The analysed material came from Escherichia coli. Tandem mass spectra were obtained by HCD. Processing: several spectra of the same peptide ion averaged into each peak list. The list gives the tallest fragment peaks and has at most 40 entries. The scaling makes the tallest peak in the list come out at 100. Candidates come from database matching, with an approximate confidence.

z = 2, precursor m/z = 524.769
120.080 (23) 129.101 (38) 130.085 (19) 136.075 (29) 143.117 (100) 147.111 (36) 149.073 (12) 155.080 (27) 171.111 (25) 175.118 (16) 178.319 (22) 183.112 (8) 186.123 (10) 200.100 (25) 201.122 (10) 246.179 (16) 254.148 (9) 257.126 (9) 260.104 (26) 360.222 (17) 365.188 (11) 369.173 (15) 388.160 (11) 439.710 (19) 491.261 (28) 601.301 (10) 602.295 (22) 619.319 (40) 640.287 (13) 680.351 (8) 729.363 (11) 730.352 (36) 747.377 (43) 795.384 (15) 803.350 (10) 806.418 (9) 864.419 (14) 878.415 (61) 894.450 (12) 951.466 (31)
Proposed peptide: PGVDEAAYVK - almost certain, 99%
Fragment ions:
120.080 (23) [?] 129.101 (38) [y(1)-H2O] 130.085 (19) [y(1)-NH3] 136.075 (29) [immonium Y] 143.117 (100) [?] 147.111 (36) [y(1)] 149.073 (12) [?] 155.080 (27) [b(2)] 171.111 (25) [?] 175.118 (16) [?] 178.319 (22) [?] 183.112 (8) [?] 186.123 (10) [?] 200.100 (25) [?] 201.122 (10) [?] 246.179 (16) [y(2)] 254.148 (9) [b(3)] 257.126 (9) [?] 260.104 (26) [?] 360.222 (17) [?] 365.188 (11) [?] 369.173 (15) [b(4)] 388.160 (11) [?] 439.710 (19) [?] 491.261 (28) [?] 601.301 (10) [?] 602.295 (22) [?] 619.319 (40) [?] 640.287 (13) [b(7)] 680.351 (8) [y(6)] 729.363 (11) [?] 730.352 (36) [?] 747.377 (43) [?] 795.384 (15) [y(7)] 803.350 (10) [b(8)] 806.418 (9) [?] 864.419 (14) [?] 878.415 (61) [?] 894.450 (12) [y(8)] 951.466 (31) [y(9)]
Apparently also in the isolation window: GIMQQMNVK (2+, m/z 524.77): b(2) 171.111, y(3) 360.222, y(4) 491.261, y(5) 619.319, y(6) 747.377, y(7) 878.415